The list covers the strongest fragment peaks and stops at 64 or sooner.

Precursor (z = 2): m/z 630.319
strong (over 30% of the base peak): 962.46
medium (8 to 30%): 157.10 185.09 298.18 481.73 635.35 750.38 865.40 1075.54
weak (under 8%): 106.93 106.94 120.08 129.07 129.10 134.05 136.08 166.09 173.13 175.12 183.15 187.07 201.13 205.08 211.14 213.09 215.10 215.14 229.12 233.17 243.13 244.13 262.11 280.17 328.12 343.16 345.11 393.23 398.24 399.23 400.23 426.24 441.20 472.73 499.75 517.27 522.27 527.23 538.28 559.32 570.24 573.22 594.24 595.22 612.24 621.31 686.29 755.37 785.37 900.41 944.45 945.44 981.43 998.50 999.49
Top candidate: SPLPDDLEFAR
Confidence: 99%
Chemical formula: C56H86N14O19 | Theoretical neutral mass: 1258.6194 Da | Bonds covered: 8 of 10 | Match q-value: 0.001 | From protein: Aspartate aminotransferase (SAMN02745219_03478, A0A1M6MMJ2) | Protein positions: 336-346 | Measured neutral mass: 1258.623 Da | Stretches of unproven order: S1-P2, F9-A10
Fragment matches: 175.12: y1, 393.23: y3, 522.27: y4, 635.35: y5, 750.38: y6, 865.40: y7, 962.46: y8, 481.73: y8^2+, 1075.54: y9, 538.28: y9^2+, 185.09: b2, 298.18: b3, 944.45: y8-H2O, 945.44: y8-NH3, 472.73: y8-H2O^2+, 280.17: b3-H2O, 157.10: a2, 621.31: prec-H2O^2+, 183.15: int(PL-CO), 201.13: int(DL-CO), 211.14: int(PL), 213.09: int(PD), 215.14: int(LE-CO), 229.12: int(DL), 243.13: int(LE), 328.12: int(PDD), 441.20: int(LPDD), 570.24: int(PDDLE), 120.08: imm F

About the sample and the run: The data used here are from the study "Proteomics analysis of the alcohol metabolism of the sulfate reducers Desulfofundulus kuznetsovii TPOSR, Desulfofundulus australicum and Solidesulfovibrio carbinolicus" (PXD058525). Sample details: organism: Desulfofundulus kuznetsovii; strain: TPOSR; material: cells; genotype: wild type; treatment: electron donor: butanol; dose: 5 mM; medium: sulfate basal medium with cobalt and vitamin B12; time: mid-exponential phase; setting: 55 °C. Cleavage enzyme: trypsin. MS2 spectra: HCD, acquired on Orbitrap Exploris 480.